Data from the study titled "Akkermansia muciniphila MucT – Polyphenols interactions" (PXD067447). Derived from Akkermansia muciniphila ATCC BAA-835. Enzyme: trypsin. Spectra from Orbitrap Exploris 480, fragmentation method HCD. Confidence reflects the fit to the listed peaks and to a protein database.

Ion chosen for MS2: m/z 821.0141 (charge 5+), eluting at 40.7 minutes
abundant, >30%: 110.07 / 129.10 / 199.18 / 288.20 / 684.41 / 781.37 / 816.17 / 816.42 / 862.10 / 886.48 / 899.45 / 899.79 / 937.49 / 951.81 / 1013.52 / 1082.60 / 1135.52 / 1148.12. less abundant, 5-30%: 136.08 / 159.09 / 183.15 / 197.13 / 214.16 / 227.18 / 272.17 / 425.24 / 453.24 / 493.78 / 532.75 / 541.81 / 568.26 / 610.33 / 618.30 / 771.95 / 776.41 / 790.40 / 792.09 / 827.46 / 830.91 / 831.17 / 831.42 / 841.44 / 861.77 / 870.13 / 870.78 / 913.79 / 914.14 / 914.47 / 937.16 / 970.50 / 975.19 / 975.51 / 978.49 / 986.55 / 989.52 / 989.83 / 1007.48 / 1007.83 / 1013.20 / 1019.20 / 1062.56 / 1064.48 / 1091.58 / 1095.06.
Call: GIYHFYPEGALNMSFHISNHDQPLIHPVCVPLADLR [fairly confident, 90%]
Mods: none | Formula: C188H278N50O50S2 | Error: +3.7 ppm | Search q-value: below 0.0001 | Taxon: Akkermansia muciniphila | Precursor neutral mass: 4100.034 Da | Residues the ladder does not order: G1-F5, P7-G9, N12-M13, S14-F15, H16-I17, S18-Q22, P23-I25, P27-V28, C29-V30, P31-D34, L35-R36
Annotated peaks: y2+ at 288.20, imm H at 110.07, y10+ at 1082.60, y6+ at 684.41, y25+++ at 951.81, b10+ at 1135.52, b6+ at 781.37, y8+ at 886.48, y10++ at 541.81, b10++ at 568.26, y23+++ at 870.13, b5+ at 618.30, imm Y at 136.08, y14++ at 771.95, y27+++ at 1013.20, y15-NH3++ at 827.46, b9+ at 1064.48, y26+++ at 989.52, b9++ at 532.75, y19++ at 1062.56, y21+++ at 792.09, y11++ at 610.33